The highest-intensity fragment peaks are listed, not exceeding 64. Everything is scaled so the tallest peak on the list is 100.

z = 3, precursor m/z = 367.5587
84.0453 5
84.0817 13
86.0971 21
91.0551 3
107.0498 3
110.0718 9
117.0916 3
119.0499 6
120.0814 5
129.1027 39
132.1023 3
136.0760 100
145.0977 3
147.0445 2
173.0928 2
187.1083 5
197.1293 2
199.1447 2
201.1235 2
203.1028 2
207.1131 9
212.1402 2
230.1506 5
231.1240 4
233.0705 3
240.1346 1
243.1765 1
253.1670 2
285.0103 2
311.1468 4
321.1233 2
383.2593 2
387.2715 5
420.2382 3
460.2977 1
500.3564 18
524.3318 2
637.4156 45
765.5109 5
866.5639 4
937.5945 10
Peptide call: YATKHLRVL (confidence 99%)
Mods: none | Backbone bonds with an ion: 7 of 8 | Protein's organism: Homo sapiens
Fragment annotation: 84.0817 is K-NH3 immonium, 86.0971 is L/I immonium, 110.0718 is H immonium, 132.1023 is y1, 136.0760 is Y immonium, 145.0977 is int AT-CO, 173.0928 is int AT, 207.1131 is a2, 212.1402 is int TK-H2O, 230.1506 is int TK, 383.2593 is y6++, 387.2715 is y3, 460.2977 is y8-H2O++, 500.3564 is y4, 637.4156 is y5, 765.5109 is y6, 866.5639 is y7, 937.5945 is y8

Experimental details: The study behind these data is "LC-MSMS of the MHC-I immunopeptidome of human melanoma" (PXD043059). The sample analysed here came from Homo sapiens. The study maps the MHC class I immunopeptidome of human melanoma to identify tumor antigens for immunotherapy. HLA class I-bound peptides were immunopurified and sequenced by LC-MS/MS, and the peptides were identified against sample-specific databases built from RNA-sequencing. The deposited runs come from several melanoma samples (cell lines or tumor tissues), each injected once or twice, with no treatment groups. Experimental condition: extract: MHC class I immunoprecipitated peptides. Data were acquired on peptides that had not been treated with a protease. The data come from orbitrap.